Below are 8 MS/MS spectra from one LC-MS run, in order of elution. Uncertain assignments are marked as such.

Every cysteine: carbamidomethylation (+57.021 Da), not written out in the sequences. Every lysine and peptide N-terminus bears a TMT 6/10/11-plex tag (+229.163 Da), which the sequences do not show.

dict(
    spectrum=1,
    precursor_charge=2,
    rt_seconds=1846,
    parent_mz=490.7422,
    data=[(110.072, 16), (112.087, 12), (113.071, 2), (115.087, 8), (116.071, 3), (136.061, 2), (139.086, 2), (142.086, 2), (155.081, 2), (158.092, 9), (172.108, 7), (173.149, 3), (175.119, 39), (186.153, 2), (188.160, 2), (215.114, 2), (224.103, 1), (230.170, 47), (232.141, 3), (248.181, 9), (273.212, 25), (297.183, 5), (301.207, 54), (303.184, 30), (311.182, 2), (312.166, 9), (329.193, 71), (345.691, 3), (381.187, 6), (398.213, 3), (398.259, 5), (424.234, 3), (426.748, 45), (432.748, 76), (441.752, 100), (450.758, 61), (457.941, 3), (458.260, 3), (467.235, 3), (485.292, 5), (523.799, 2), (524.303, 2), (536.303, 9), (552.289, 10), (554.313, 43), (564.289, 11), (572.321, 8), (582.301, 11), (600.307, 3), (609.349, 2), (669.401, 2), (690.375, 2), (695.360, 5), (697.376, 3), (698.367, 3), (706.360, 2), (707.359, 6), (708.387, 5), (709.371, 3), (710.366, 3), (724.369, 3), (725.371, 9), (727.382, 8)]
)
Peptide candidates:
1. APSS[Phospho]PGR	secure
Bond coverage: 6 of 6; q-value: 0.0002
Fragment matches: {"112.087": "immonium R-NH3", "155.081": "int(PG)", "158.092": "y1-NH3", "175.119": "y1", "215.114": "y2-NH3", "230.170": "cleaved tag", "232.141": "y2", "273.212": "a1", "301.207": "b1", "311.182": "y3-H2O", "312.166": "y3-NH3", "329.193": "y3", "398.213": "y4-H3PO4", "398.259": "b2", "441.752": "parent-H3PO4^2", "485.292": "b3", "554.313": "b4-H3PO4", "582.301": "y6-H3PO4", "708.387": "b6-H3PO4"}

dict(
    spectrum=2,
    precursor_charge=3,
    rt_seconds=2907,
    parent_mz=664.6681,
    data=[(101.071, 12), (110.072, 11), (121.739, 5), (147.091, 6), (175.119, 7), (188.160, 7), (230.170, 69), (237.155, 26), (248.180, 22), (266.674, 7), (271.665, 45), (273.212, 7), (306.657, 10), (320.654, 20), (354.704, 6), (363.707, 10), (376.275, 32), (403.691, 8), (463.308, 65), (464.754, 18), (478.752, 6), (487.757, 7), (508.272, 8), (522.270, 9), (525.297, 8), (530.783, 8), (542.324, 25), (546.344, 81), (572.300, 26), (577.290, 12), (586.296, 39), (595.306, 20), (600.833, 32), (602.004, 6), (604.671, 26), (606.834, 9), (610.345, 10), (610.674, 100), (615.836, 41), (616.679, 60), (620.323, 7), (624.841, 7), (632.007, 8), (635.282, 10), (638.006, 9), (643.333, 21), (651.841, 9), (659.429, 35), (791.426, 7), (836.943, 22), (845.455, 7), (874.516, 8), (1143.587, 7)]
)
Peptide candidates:
1. SRS[Phospho]PSTESQLM[Oxidation]SK	secure
Bond coverage: 6 of 12
Fragment matches: {"101.071": "immonium Q", "230.170": "cleaved tag", "237.155": "b2^2", "271.665": "b3-H3PO4^2", "320.654": "b3^2", "363.707": "b5-H3PO4^2", "376.275": "y1", "403.691": "b5-H2O^2", "463.308": "y2", "478.752": "b7-H3PO4^2", "522.270": "b8-H3PO4^2", "542.324": "b3-H3PO4", "546.344": "y3-CH4SO", "586.296": "b9-H3PO4^2", "610.345": "y3", "632.007": "parent-H3PO4^3", "635.282": "b9^2", "643.333": "parent-CH4SO^3", "659.429": "y4-CH4SO", "874.516": "y6-CH4SO"}

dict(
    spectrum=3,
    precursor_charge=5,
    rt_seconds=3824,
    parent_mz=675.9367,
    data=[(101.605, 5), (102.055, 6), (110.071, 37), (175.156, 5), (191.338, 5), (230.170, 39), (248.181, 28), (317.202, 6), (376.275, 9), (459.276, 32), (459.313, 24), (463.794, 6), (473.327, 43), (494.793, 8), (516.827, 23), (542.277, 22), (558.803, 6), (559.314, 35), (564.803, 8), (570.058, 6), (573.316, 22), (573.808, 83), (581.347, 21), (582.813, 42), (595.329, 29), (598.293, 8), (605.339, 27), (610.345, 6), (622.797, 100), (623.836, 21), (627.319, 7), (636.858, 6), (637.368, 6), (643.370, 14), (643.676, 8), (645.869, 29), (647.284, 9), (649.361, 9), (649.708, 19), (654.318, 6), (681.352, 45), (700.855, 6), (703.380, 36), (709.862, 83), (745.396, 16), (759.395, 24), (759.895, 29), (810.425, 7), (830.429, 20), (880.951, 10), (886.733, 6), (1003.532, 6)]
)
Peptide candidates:
1. QKSDAEEDGVTGS[Phospho]QDEEDSKPK	probable
2. QKSDAEEDGVT[Phospho]GSQDEEDSKPK	outside chance
Bond coverage: 14 of 21
Fragment matches for the leading candidate: {"102.055": "immonium E", "230.170": "cleaved tag", "376.275": "y1", "459.276": "b4^2", "459.313": "y4^2", "473.327": "y2", "494.793": "b5^2", "516.827": "y5^2", "559.314": "b6^2", "581.347": "y6^2", "623.836": "b7^2", "636.858": "y7-H2O^2", "645.869": "y7^2", "681.352": "b8^2", "700.855": "b9-H2O^2", "703.380": "y8^2", "709.862": "b9^2", "759.395": "b10^2", "759.895": "b10^2 13C", "830.429": "y11-H3PO4^2", "880.951": "y12-H3PO4^2"}

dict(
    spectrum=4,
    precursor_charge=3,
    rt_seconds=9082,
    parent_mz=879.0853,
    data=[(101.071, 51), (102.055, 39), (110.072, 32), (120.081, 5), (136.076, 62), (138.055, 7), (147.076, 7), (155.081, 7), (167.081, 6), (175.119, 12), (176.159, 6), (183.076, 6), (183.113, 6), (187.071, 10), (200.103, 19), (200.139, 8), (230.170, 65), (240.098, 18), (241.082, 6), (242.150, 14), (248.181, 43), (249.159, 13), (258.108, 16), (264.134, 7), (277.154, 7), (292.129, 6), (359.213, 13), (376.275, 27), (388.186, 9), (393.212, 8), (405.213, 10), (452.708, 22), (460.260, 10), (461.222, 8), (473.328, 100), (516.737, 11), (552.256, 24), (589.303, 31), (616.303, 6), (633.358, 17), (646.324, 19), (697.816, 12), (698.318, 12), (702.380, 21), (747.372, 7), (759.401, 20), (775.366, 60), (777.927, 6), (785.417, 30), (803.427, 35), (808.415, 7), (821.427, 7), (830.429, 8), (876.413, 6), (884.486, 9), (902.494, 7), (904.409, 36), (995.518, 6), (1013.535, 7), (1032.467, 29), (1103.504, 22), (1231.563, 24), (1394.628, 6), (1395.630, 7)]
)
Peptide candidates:
1. ETEGEEQAQYLQVTS[Phospho]CPK	probable
2. ETEGEEQAQYLQVT[Phospho]SCPK	outside chance
Bond coverage: 13 of 17
Fragment matches for the leading candidate: {"101.071": "immonium Q", "102.055": "immonium E", "136.076": "immonium Y", "187.071": "int(EG)", "200.103": "int(QA)", "230.170": "cleaved tag", "240.098": "int(EQ-H2O)", "242.150": "int(LQ)", "249.159": "int(YL-CO)", "258.108": "int(EQ)", "264.134": "int(QY-CO)", "277.154": "int(YL)", "292.129": "int(QY)", "359.213": "b1", "376.275": "y1", "405.213": "int(QYL)", "460.260": "b2", "473.328": "y2", "589.303": "b3", "633.358": "y3", "646.324": "b4", "702.380": "y4-H3PO4", "747.372": "a5", "775.366": "b5", "803.427": "y5-H3PO4", "876.413": "a6", "902.494": "y6-H3PO4", "904.409": "b6", "1032.467": "b7", "1103.504": "b8", "1231.563": "b9", "1394.628": "b10", "1395.630": "b10 13C"}

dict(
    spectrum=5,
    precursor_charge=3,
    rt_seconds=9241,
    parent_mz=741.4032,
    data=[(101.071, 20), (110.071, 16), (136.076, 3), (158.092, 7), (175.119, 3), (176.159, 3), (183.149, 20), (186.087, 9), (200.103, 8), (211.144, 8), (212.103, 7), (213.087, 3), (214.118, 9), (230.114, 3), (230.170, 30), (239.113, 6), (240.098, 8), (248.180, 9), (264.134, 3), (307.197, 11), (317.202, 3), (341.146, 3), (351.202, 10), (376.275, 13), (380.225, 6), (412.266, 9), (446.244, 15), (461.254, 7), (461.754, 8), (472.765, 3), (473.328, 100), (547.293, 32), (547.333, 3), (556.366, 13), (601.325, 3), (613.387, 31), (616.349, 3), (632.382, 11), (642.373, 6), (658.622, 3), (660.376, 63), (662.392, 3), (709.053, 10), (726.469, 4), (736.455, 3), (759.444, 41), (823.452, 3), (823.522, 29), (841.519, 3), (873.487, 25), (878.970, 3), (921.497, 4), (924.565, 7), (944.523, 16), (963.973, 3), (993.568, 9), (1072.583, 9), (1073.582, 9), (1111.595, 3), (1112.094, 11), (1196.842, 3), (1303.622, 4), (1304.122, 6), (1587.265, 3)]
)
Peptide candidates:
1. SETLVNAQQTPLGT[Phospho]PK	secure
Bond coverage: 11 of 15; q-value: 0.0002
Fragment matches: {"101.071": "immonium Q", "158.092": "int(NA-CO)", "183.149": "int(PL-CO)", "186.087": "int(NA)", "200.103": "int(AQ)", "211.144": "int(PL)", "212.103": "int(QT-H2O)", "214.118": "int(VN)", "230.114": "int(QT)", "230.170": "cleaved tag", "307.197": "y4-H3PO4^2", "317.202": "b1", "376.275": "y1", "412.266": "y6-H3PO4^2", "446.244": "b2", "461.254": "y6^2", "461.754": "y6^2 13C", "473.328": "y2", "547.293": "b3", "556.366": "y3-H3PO4", "613.387": "y4-H3PO4", "632.382": "a4", "660.376": "b4", "726.469": "y5-H3PO4", "759.444": "b5", "823.522": "y6-H3PO4", "873.487": "b6", "921.497": "y6", "924.565": "y7-H3PO4", "944.523": "b7", "1072.583": "b8", "1073.582": "b8 13C", "1111.595": "parent^2"}

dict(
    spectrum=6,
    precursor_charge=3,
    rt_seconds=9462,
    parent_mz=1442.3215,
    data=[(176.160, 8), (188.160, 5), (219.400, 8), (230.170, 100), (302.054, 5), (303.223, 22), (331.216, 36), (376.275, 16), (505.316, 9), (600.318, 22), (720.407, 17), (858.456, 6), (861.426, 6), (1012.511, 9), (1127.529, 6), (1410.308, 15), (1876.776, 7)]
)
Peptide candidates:
1. TPGDFNYAYQKPENAAGS[Phospho]PDEEDYDYESQEK	favoured
2. TPGDFNY[Phospho]AYQKPENAAGSPDEEDYDYESQEK	outside chance
3. TPGDFNYAY[Phospho]QKPENAAGSPDEEDYDYESQEK	outside chance
Fragment matches for the leading candidate: {"230.170": "cleaved tag", "303.223": "a1", "331.216": "b1", "376.275": "y1", "505.316": "y2", "600.318": "b4", "720.407": "y4", "861.426": "b6", "1012.511": "y6", "1127.529": "y7"}

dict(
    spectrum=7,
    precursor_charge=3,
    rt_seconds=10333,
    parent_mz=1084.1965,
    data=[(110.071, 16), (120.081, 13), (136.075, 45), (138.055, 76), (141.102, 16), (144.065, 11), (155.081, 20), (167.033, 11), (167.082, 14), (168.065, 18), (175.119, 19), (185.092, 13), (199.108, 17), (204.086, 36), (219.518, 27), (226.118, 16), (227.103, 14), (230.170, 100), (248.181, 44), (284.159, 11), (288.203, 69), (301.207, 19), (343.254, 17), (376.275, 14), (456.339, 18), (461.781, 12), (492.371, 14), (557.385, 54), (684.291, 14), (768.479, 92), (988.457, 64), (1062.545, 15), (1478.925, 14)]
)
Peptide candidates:
1. LLTPNPGYGTQVGTSPAPTT[Phospho]PTEEEDLR	uncertain
2. LLTPNPGYGTQVGTSPAPT[Phospho]TPTEEEDLR	outside chance
3. LLTPNPGY[Phospho]GTQVGTSPAPTTPTEEEDLR	outside chance
4. LLTPNPGYGTQVGTS[Phospho]PAPTTPTEEEDLR	outside chance
Fragment matches for the leading candidate: {"136.075": "immonium Y", "155.081": "int(PG)", "167.082": "int(SP-H2O)", "175.119": "y1", "185.092": "int(SP)", "199.108": "int(TP)", "230.170": "cleaved tag", "288.203": "y2", "343.254": "b1", "456.339": "b2", "557.385": "b3", "684.291": "y11^2", "768.479": "b5", "988.457": "y8"}

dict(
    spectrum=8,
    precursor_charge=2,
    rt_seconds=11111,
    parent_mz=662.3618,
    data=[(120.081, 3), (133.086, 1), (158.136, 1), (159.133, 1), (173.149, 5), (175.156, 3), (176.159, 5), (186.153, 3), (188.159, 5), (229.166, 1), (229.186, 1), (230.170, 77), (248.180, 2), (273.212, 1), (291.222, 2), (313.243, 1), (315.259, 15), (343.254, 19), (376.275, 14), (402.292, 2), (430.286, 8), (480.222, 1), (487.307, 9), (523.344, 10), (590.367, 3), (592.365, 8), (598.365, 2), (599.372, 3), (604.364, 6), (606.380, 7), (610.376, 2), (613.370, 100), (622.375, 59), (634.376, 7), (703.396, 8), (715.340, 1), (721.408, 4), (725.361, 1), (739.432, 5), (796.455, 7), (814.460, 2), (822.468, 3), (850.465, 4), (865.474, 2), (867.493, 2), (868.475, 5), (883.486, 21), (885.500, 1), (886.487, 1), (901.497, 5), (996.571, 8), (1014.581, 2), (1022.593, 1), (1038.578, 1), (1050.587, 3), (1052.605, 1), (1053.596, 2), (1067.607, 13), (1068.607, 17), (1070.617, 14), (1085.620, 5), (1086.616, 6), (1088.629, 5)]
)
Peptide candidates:
1. LSGFS[Phospho]FK	secure
Bond coverage: 6 of 6
Fragment matches: {"120.081": "immonium F", "230.170": "cleaved tag", "315.259": "a1", "343.254": "b1", "376.275": "y1", "402.292": "a2", "430.286": "b2", "487.307": "b3", "523.344": "y2", "592.365": "y3-H3PO4", "606.380": "a4", "613.370": "parent-H3PO4^2", "634.376": "b4", "703.396": "b5-H3PO4", "739.432": "y4-H3PO4", "796.455": "y5-H3PO4", "850.465": "b6-H3PO4", "883.486": "y6-H3PO4"}

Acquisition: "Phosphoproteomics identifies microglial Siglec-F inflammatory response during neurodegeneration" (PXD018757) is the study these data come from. Origin (species): Mus musculus. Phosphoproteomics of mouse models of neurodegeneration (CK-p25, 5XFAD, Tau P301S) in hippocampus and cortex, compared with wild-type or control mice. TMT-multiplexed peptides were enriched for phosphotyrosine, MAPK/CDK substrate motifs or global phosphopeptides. Conditions of this sample: method: TMT labelled, phosphopeptide enrichment, LC-MS/MS. Enzyme used for proteolysis: trypsin. The experiment used HCD for fragmentation.